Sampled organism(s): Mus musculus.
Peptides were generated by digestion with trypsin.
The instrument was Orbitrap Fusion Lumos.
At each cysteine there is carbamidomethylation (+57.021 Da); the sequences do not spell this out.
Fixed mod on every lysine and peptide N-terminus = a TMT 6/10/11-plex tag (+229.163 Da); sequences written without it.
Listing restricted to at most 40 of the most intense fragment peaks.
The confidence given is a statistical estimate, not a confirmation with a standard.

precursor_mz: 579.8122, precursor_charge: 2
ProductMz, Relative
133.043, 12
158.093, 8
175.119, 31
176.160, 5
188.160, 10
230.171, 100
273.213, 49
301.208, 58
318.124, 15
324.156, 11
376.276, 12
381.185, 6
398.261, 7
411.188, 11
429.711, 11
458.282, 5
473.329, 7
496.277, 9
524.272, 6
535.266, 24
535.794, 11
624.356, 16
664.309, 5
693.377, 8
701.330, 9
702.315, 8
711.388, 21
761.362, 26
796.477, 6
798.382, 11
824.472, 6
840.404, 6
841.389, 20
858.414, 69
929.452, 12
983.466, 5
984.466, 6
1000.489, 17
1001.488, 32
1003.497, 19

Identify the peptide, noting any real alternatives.
APPESLCR 99%

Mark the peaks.
ion	m/z
y1	175.12
y4	535.27
y5	664.31
y6	761.36
y6(2+)	381.19
y7	858.41
y7(2+)	429.71
b1	301.21
b2	398.26
b4	624.36
b5	711.39
b6	824.47
y1-17	158.09
y2-17	318.12
y7-18	840.40
y7-17	841.39
b5-18	693.38
a1	273.21
a6	796.48
PPE internal	324.16
PPES internal	411.19
PPESL internal	524.27
C(cam) immonium	133.04
tag ion	230.17

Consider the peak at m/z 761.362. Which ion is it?
You are looking at y6 at m/z 761.362, which corresponds to the last 6 residues (PESLCR), charge 1+.